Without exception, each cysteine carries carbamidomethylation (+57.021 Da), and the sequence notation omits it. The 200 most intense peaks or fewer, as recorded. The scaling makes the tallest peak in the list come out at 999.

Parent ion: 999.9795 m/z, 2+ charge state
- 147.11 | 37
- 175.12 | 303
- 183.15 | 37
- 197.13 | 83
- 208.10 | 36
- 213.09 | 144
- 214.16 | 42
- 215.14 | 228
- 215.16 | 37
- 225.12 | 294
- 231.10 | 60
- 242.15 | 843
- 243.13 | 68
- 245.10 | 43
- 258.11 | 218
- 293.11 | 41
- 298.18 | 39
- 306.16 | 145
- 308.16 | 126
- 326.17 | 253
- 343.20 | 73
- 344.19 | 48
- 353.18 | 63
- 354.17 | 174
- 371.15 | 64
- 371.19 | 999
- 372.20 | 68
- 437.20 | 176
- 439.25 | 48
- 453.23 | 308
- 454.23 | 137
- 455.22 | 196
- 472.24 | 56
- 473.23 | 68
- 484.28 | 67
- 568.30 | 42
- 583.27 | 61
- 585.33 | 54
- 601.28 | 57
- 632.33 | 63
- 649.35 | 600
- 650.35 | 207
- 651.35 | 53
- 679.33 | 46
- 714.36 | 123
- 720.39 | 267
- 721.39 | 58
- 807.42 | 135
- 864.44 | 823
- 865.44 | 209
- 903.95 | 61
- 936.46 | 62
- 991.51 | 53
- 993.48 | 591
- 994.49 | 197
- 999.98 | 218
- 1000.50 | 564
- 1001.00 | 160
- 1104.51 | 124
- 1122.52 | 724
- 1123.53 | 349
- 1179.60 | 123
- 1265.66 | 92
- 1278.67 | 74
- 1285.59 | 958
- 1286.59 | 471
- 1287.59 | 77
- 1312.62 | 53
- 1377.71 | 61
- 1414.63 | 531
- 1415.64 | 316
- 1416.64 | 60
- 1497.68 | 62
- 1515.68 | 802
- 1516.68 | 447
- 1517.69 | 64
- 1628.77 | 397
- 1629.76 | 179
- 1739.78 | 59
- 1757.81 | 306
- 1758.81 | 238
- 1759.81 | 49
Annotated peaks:
175.12 y1
306.16 y2
453.23 y3
649.35 y5
720.39 y6
807.42 y7
864.44 y8
993.48 y9
1122.52 y10
1285.59 y11
1414.63 y12
1515.68 y13
1628.77 y14
1757.81 y15
242.15 b2
371.19 b3
484.28 b4
585.33 b5
714.36 b6
632.33 y5-17
1104.51 y10-18
1497.68 y13-18
1739.78 y15-18
225.12 b2-17
353.18 b3-18
354.17 b3-17
568.30 b5-17
214.16 a2
343.20 a3
999.98 precursor^2+
197.13 int. PV
213.09 int. TE-18
215.14 int. LT
231.10 int. TE
243.13 int. EL
258.11 int. QE
293.11 int. EY
472.24 int. QELT
473.23 int. ELTE
372.20 b3 iso1
454.23 y3 iso1
650.35 y5 iso1
651.35 y5 iso2
721.39 y6 iso1
865.44 y8 iso1
994.49 y9 iso1
1123.53 y10 iso1
1286.59 y11 iso1
1287.59 y11 iso2
1415.64 y12 iso1
1416.64 y12 iso2
1516.68 y13 iso1
1517.69 y13 iso2
1629.76 y14 iso1
1758.81 y15 iso1
1759.81 y15 iso2
Match: LQELTEYEEGSAPVFMR (almost certain, 99%)
Mods: none
Formula: C88H135N21O30S
Precursor error: +2.0 ppm
Share of listed intensity explained: 85%
Source protein: Type VI secretion protein IcmF (MXAN_4804, Q1D308)
Position in protein: 486-502
Measured neutral mass: 1997.944 Da
Order not fixed by the main ion series: L1-Q2, P13-V14

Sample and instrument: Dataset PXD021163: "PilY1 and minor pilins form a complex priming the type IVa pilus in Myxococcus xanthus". The sample is from Myxococcus xanthus DK 1622. Experimental condition: strain: DK1622 derivative. enzyme=trypsin. The spectra were recorded on Q Exactive.